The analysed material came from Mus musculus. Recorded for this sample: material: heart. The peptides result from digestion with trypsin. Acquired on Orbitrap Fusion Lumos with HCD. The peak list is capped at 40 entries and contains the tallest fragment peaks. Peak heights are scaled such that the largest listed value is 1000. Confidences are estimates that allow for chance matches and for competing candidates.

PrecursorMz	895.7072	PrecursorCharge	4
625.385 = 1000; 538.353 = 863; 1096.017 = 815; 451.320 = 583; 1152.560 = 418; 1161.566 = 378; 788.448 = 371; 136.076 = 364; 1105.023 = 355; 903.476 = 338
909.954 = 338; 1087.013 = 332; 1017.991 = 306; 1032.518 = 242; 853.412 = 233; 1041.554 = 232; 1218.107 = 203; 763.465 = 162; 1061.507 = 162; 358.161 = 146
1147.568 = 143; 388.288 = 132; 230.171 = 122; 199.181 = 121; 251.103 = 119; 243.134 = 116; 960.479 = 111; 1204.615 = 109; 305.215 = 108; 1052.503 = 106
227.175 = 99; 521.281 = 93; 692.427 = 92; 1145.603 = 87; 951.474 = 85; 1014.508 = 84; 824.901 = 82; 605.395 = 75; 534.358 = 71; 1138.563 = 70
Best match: K(tmtpro)TASAYDYGYSHGLTDSSLLLEDYSSK(tmtpro)
Assignment confidence: 60%
Other possibilities: (tmtpro)-KTASAYDYGYSHGLTDSSLLLEDYSSK(tmtpro) (40%)
The doubt is over which residue is modified.
From protein: Myomesin-1 (Myom1, Q62234)
Location: 96-122
Taxon: Mus musculus
Peaks accounted for (best match):
451.32  y1
538.35  y2
625.39  y3
788.45  y4
903.48  y5
1032.52  y6
1145.60  y7
534.36  b2
605.40  b3
692.43  b4
763.47  b5
1041.55  b7
521.28  b7++
1204.62  b8
824.90  b12++
853.41  b13++
909.95  b14++
960.48  b15++
1017.99  b16++
1061.51  b17++
1105.02  b18++
1161.57  b19++
1218.11  b20++
1014.51  y6-H2O
951.47  b15-H2O++
1052.50  b17-H2O++
1096.02  b18-H2O++
1152.56  b19-H2O++
199.18  internal-LL-CO
227.18  internal-LL
243.13  internal-LE
251.10  internal-YS
358.16  internal-LED
136.08  Y immonium
305.22  intact tag